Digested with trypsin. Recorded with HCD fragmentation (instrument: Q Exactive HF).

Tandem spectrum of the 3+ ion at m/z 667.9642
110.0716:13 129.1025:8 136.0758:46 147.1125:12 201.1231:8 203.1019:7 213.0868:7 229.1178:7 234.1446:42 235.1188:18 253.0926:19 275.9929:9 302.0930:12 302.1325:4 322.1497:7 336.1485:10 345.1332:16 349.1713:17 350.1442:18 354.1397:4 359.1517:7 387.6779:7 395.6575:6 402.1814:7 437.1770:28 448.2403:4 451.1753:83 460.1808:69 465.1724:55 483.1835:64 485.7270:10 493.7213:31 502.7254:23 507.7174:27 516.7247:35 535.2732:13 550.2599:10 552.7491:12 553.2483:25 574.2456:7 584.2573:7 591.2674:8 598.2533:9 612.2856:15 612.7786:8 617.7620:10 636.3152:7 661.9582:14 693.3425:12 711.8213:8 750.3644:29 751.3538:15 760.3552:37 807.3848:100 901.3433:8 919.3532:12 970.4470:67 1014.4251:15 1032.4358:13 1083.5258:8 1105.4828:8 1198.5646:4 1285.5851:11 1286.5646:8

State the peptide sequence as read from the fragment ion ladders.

Taking the precursor at m/z 667.9642 with its charge of 3+, we get a neutral mass of 2000.871 Da.

y series, C-terminal residue first, counted from water plus a proton (19.018):
y1 147.1125: +128.0947 = K
y2 234.1446: +87.0321 = S
y3 349.1713: +115.0267 = D
y4 448.2403: +99.0690 = V
y5 535.2732: +87.0329 = S
y6 636.3152: +101.0420 = T
y7 693.3425: +57.0273 = G
y8 750.3644: +57.0219 = G
y9 807.3848: +57.0204 = G
y10 970.4470: +163.0622 = Y
y11 1083.5258: +113.0788 = L/I
y12 1198.5646: +115.0388 = D
y13 1285.5851: +87.0205 = S
Remaining mass between the last y ion and MH+: 716.29 = an unassigned stretch

b ladder, read from the N-terminal end, beginning with a proton (1.007):
b ion 483.1835: +482.1762 = an unassigned stretch
b ion 919.3532: +436.1697 = an unassigned stretch
b ion 1032.4358: +113.0826 = L/I

The complement of y 1285.5851 lies 234.12 from b 483.1835: tentatively A + Y, or F + S, or H + P, order unknown

So far the sequence reads [482.1762 Da][234.12 Da]SDLYGGGTSVDSK, with masses in place of the unread parts. L = Leu or Ile.

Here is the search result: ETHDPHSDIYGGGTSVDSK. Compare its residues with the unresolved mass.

Gap 482.1762 -> ETHD (482.176)
Gap 234.12 -> PH (234.112)
The peptide's calculated mass is 2000.871 Da.

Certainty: 99%
Fragment assignments: 110.0716 = Imm-H, 129.1025 = y1-H2O, 136.0758 = Imm-Y, 147.1125 = y1, 201.1231 = internal DI-CO, 203.1019 = a2, 213.0868 = b2-H2O, 229.1178 = internal DI, 234.1446 = y2, 235.1188 = internal PH, 253.0926 = internal HD, 302.1325 = internal SVD, 322.1497 = internal PHS, 349.1713 = y3, 350.1442 = b3-H2O, 354.1397 = internal THD, 359.1517 = b6++, 437.1770 = internal DPHS, 448.2403 = y4, 451.1753 = b8-H2O++, 460.1808 = b8++, 465.1724 = b4-H2O, 483.1835 = b4, 485.7270 = y10++, 507.7174 = b9-H2O++, 516.7247 = b9++, 535.2732 = y5, 550.2599 = internal PHSDI, 591.2674 = y12-NH3++, 598.2533 = b10++, 617.7620 = b11-H2O++, 636.3152 = y6, 661.9582 = precursor-H2O+++, 693.3425 = y7, 711.8213 = y14++, 750.3644 = y8, 751.3538 = y15-H2O++, 760.3552 = y15++, 807.3848 = y9, 901.3433 = b8-H2O, 919.3532 = b8, 970.4470 = y10, 1014.4251 = b9-H2O, 1032.4358 = b9, 1083.5258 = y11, 1198.5646 = y12, 1285.5851 = y13